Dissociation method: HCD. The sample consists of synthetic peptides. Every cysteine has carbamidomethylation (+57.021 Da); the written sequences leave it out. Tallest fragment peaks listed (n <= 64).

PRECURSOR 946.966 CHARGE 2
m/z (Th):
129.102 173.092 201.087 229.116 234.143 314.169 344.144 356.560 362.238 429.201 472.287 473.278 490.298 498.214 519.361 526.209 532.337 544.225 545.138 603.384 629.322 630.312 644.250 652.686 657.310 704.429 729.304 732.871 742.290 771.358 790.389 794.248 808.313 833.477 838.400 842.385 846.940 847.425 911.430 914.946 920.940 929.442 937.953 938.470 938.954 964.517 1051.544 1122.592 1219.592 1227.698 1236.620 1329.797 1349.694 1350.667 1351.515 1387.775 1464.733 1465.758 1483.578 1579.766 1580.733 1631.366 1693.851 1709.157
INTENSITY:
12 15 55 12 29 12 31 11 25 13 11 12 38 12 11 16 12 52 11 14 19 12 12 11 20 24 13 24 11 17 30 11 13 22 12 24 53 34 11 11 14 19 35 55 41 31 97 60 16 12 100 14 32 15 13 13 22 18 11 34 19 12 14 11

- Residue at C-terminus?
  K = lysine.

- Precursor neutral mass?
  1891.917 Da, from (m/z − 1.00728) × 2.

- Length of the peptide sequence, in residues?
  17 residues.

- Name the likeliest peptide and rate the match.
  1. AEIDDLNASMETIQKSK - 0.99

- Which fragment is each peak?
  y11 at 1236.620, y9 at 1051.544, y10 at 1122.592, b2 at 201.087, precursor-NH3++ at 938.470, y15++ at 846.940, b5 at 544.225, y4 at 490.298, precursor-H2O++ at 937.953, y14 at 1579.766, y12 at 1349.694, internal IDD at 344.144, y8 at 964.517, y14++ at 790.389, y2 at 234.143, y3 at 362.238, y6 at 704.429, y13++ at 732.871, b8 at 842.385, y13 at 1464.733, y7 at 833.477, b6 at 657.310, b7 at 771.358, b5-H2O at 526.209, y11-NH3 at 1219.592, a2 at 173.092, y5 at 603.384, b4 at 429.201, y4-NH3 at 473.278, y15-NH3++ at 838.400, y1-H2O at 129.102, internal ID at 229.116, b3 at 314.169, y16++ at 911.430, y4-H2O at 472.287

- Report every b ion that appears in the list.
  b2, b3, b4, b5, b6, b7 and b8.

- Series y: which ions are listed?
  y2, y3, y4, y5, y6, y7, y8, y9, y10, y11, y12, y13, y14, y15 and y16.

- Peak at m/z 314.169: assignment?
  m/z 314.169 is b3: the first 3 residues (AEI), charge 1+.